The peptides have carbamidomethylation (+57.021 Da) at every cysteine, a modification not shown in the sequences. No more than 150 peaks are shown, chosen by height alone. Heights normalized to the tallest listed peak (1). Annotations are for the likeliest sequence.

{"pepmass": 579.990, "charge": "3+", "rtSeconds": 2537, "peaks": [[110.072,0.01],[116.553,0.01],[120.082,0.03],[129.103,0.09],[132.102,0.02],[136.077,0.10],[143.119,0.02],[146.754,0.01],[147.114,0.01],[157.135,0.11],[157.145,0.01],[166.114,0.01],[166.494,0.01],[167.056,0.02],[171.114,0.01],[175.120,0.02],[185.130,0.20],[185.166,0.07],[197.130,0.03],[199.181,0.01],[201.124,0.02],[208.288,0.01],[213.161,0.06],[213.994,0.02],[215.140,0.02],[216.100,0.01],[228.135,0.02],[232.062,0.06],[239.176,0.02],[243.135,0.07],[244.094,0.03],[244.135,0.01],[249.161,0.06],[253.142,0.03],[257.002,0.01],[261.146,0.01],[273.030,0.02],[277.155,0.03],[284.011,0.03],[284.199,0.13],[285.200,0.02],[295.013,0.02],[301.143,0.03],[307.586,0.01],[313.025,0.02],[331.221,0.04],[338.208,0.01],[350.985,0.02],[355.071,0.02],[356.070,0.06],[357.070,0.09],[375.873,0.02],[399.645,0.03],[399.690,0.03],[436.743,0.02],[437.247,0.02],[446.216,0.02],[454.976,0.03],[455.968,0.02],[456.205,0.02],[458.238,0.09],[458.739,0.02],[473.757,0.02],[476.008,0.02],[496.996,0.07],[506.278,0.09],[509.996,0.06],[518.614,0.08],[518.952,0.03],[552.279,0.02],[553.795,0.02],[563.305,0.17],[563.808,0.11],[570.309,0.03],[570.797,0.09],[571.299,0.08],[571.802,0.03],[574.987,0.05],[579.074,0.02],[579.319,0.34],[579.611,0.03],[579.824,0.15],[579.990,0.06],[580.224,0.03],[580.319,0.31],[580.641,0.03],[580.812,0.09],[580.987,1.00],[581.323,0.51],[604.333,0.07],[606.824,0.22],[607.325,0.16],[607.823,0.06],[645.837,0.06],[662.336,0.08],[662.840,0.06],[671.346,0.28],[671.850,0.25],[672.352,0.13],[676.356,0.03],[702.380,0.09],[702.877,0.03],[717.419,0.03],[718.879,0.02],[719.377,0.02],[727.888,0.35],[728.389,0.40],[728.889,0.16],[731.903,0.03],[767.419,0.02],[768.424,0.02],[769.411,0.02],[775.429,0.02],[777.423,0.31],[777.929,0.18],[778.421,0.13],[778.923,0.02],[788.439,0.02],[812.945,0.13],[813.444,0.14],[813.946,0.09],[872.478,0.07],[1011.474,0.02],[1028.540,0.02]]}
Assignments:
m/z 175.120: y1 +R
m/z 331.221: y2 +R
m/z 166.114: y2++
m/z 458.238: y7++
m/z 563.305: y9++ +PI
m/z 606.824: y10++ +S
m/z 671.346: y11++ +E
m/z 727.888: y12++ +L
m/z 777.423: y13++ +V
m/z 518.614: y13+++
m/z 812.945: y14++ +A
m/z 185.130: b2 +LA
m/z 284.199: b3 +V
m/z 662.336: y11-H2O++
m/z 718.879: y12-H2O++
m/z 157.135: a2
m/z 579.990: prec+++
m/z 143.119: internal AV-CO
m/z 171.114: internal AV
m/z 185.166: internal VL-CO
m/z 213.161: internal VL
m/z 215.140: internal LE-CO
m/z 243.135: internal LE
m/z 244.135: internal LE M+1
m/z 285.200: b3 M+1
m/z 458.739: y7++ M+1
m/z 518.952: y13+++ M+1
m/z 563.808: y9++ M+1
m/z 607.325: y10++ M+1
m/z 607.823: y10++ M+2
m/z 662.840: y11-H2O++ M+1
m/z 671.850: y11++ M+1
m/z 672.352: y11++ M+2
m/z 719.377: y12-H2O++ M+1
m/z 728.389: y12++ M+1
m/z 728.889: y12++ M+2
m/z 777.929: y13++ M+1
m/z 813.444: y14++ M+1
m/z 813.946: y14++ M+2
Peptide: LAVLESPIPEDKDRR 99%
Calculated mass: 1736.9421 Da
Share of listed intensity explained: 47%
Organism: Homo sapiens
Precursor neutral mass: 1736.948 Da
Order not fixed by the main ion series: P7-I8, P9-D13

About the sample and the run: The sample is from Homo sapiens. Peptides were fragmented with HCD.